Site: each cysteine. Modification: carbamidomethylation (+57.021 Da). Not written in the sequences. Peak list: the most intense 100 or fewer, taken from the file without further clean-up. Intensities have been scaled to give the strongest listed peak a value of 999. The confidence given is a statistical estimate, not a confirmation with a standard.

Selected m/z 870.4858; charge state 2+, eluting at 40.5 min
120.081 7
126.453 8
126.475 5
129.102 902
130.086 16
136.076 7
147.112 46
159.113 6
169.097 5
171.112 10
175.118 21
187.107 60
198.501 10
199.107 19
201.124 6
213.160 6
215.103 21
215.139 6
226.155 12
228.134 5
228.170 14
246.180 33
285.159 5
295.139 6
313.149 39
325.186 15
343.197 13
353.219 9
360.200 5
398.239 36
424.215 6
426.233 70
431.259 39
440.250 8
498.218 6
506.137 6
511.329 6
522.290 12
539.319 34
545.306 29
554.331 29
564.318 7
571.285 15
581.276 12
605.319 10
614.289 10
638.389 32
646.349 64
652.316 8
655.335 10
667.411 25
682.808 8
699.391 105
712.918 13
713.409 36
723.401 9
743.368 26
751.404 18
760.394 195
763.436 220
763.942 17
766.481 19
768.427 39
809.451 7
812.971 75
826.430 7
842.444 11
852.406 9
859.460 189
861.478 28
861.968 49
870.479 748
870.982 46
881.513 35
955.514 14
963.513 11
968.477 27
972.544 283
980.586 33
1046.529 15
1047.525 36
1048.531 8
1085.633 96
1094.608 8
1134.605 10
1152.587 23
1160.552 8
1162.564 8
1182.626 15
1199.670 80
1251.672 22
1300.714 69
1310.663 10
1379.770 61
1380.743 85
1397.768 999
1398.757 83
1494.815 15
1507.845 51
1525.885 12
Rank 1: DVKPTNILVNTNGQVK (0.99)
Molecular formula: C75H130N22O25 | Calculated mass: 1738.9577 Da | Mass error: -0.4 ppm | Bond coverage: 14 of 15 | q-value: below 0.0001 | Protein match: mitogen-activated protein kinase kinase (SMACR_01279, A0A8S8ZUP6) | Organism: Sordaria macrospora | Measured neutral mass: 1738.957 Da | Stretches of unproven order: G13-Q14
Annotated peaks:
y1-H2O 129.102
y1-NH3 130.086
y1 147.112
internal PT-CO 171.112
a2 187.107
internal PT 199.107
internal LV 213.160
b2 215.103
internal KP 226.155
internal NI 228.134
y2-H2O 228.170
y2 246.180
internal PTN-H2O 295.139
internal PTN 313.149
b3-H2O 325.186
b3 343.197
internal PTNI 426.233
y4 431.259
b4 440.250
internal PTNIL 539.319
y5 545.306
internal PTNILV 638.389
y6 646.349
b6 655.335
y13++ 699.391
y7-NH3 743.368
b7-NH3 751.404
y7 760.394
y14++ 763.436
y14++ M+1 763.942
b7 768.427
y15++ 812.971
y8-NH3 842.444
y8 859.460
p-H2O++ 861.478
p-NH3++ 861.968
p++ 870.479
p++ M+1 870.982
b8 881.513
y9-NH3 955.514
y9 972.544
b9 980.586
y10 1085.633
b10 1094.608
y11-NH3 1182.626
y11 1199.670
y12 1300.714
y13-H2O 1379.770
y13-NH3 1380.743
y13 1397.768
y14-H2O 1507.845
y14 1525.885

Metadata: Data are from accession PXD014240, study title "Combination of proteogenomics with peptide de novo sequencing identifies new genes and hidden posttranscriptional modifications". The sample derives from Sordaria macrospora. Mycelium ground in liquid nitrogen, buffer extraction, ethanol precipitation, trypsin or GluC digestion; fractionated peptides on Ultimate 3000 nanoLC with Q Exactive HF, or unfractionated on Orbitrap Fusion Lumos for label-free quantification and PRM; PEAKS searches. Proteolysis was carried out with trypsin.